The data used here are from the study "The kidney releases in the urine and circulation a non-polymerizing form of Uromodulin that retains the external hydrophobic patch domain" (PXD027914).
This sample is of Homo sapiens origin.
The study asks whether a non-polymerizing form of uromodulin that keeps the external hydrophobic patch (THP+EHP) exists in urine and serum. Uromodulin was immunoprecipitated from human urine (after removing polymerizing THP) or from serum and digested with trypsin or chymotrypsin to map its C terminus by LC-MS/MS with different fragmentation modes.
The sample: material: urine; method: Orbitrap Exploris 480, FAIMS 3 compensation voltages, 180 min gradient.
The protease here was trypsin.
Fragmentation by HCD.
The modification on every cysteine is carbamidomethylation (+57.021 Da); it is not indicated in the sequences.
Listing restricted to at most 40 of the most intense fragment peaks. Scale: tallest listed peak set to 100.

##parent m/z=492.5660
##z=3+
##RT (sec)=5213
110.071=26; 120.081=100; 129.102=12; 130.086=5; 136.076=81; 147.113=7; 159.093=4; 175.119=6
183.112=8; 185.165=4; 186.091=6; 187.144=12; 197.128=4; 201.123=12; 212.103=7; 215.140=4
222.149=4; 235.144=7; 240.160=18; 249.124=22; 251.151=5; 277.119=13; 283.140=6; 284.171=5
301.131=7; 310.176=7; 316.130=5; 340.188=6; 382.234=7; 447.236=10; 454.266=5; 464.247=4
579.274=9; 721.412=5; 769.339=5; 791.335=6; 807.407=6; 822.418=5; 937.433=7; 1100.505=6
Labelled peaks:
147.113	y1 +K
310.176	y2 +Y
447.236	y3 +H
822.418	y6 +DFL
937.433	y7 +D
1100.505	y8 +Y
277.119	b2 +FE
129.102	y1-H2O
130.086	y1-NH3
249.124	a2
251.151	internal LH
301.131	internal HY
110.071	imm H
120.081	imm F
136.076	imm Y
Top candidate: FEVYDDFLHYK
Chance of being right: 99%
Runners-up: none in contention
Mods: none; Molecular formula: C72H94N14O20; Monoisotopic mass: 1474.6769 Da; Mass error: -0.5 ppm; Matched intensity: 65%; From protein: Dipeptidyl peptidase 1 (CTSC, P53634); Taxon: Homo sapiens; Termini: one end was not made by the enzyme; Residues whose order the peaks leave open: F1-E2, D6-L8